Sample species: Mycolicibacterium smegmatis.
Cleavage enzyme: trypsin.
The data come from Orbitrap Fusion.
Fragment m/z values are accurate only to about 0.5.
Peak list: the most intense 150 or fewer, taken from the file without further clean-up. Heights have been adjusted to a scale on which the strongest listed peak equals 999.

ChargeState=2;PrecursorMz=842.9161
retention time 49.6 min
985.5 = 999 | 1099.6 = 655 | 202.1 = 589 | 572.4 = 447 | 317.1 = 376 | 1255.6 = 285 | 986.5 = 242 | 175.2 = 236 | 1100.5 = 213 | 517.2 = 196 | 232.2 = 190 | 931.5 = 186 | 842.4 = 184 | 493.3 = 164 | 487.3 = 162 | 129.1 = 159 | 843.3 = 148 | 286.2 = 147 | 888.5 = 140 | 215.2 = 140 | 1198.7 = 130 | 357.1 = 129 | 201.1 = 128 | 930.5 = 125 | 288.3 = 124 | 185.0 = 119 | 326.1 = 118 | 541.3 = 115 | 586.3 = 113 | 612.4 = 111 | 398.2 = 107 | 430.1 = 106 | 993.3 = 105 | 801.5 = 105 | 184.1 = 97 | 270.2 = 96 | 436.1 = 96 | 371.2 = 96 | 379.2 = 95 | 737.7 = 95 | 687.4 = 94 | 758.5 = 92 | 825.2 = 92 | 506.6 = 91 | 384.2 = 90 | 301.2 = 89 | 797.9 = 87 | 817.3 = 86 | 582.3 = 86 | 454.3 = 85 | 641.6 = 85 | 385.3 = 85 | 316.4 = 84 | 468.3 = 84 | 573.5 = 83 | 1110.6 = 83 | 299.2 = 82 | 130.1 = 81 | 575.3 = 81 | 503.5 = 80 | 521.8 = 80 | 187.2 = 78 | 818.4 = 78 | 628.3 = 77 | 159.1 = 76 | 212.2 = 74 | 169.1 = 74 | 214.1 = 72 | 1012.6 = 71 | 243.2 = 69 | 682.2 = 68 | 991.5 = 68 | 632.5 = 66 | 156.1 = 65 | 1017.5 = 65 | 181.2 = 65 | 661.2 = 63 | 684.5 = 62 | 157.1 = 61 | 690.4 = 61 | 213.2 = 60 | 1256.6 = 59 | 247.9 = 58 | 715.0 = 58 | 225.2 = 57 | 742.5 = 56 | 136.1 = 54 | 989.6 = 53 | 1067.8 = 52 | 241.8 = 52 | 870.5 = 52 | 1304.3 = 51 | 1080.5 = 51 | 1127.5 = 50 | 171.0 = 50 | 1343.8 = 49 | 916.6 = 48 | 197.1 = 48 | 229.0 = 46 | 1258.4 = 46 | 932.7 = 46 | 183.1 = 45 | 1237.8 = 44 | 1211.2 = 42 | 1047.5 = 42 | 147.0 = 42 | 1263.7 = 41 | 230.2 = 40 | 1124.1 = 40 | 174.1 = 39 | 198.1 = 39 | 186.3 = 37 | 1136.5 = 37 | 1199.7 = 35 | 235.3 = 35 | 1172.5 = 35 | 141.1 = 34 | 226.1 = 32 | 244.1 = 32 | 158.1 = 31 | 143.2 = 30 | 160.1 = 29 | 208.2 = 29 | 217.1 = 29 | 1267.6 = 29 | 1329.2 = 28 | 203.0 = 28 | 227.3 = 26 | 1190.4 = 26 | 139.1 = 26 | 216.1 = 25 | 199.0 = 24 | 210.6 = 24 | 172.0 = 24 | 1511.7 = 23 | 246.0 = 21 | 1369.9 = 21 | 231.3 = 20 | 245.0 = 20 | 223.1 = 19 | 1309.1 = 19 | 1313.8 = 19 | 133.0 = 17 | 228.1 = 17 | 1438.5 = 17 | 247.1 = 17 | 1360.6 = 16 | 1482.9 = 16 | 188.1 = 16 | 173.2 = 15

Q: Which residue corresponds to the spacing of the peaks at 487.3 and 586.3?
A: Gap 99.0: valine (V), residue mass 99.1.

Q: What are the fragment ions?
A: y(1) 175.2; y(2) 288.3; y(5) 572.4; y(6) 687.4; y(7) 801.5; y(8) 888.5; y(9) 985.5; y(9)²⁺ 493.3; y(10) 1099.6; y(11) 1198.7; y(12) 1255.6; y(12)²⁺ 628.3; b(2) 202.1; b(3) 317.1; b(4) 430.1; b(5) 487.3; b(6) 586.3; y(2)-H2O 270.2; y(3)-NH3 384.2; y(8)-H2O 870.5; b(2)-H2O 184.1; b(2)-NH3 185.0; b(3)-H2O 299.2; b(13)-NH3 1267.6; a(2) 174.1; y(5)+i 573.5; y(9)+i 986.5; y(10)+i 1100.5; y(11)+i 1199.7

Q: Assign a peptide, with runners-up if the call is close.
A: NSDLGVNPSNDGNIIR
ID confidence: almost certain

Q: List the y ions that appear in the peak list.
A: y1, y2, y5, y6, y7, y8, y9, y10, y11 and y12.

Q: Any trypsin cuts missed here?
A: There are none.

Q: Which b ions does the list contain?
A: b2, b3, b4, b5 and b6.